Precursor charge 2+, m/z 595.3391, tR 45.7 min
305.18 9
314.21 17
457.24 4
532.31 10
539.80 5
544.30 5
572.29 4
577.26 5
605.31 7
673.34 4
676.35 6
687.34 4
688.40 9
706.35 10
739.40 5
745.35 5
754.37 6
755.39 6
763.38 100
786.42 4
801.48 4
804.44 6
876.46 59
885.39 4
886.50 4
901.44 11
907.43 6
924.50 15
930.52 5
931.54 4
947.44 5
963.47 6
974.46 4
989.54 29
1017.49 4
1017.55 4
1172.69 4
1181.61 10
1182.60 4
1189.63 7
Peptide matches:
  SLLIGC[+71.0371]QVTGK (prob. 99%)
Elemental formula: C51H92N14O16S
Calculated monoisotopic mass: 1188.6536 Da
Mass error: +8.4 ppm
Intensity explained: 58%
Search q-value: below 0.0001
From protein: ATP-sensitive inward rectifier potassium channel 10 (KCNJ10, P78508)
Residues: 206-216
Protein's organism: Homo sapiens
Neutral mass: 1188.664 Da
Residues whose order the peaks leave open: S1-L2, T9-K11
Assigned peaks: 305.18 = y3 | 314.21 = b3 | 532.31 = y5 | 706.35 = y6 | 745.35 = y7-H2O | 763.38 = y7 | 786.42 = b7 | 876.46 = y8 | 989.54 = y9

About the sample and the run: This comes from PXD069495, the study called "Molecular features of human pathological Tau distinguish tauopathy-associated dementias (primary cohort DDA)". The biological source of the sample is Homo sapiens. Recorded for this sample: material: cerebral cortex; clinical group: chronic traumatic encephalopathy; extract: sarkosyl-insoluble fraction. Digestion was done with trypsin. Acquisition instrument: timsTOF Pro.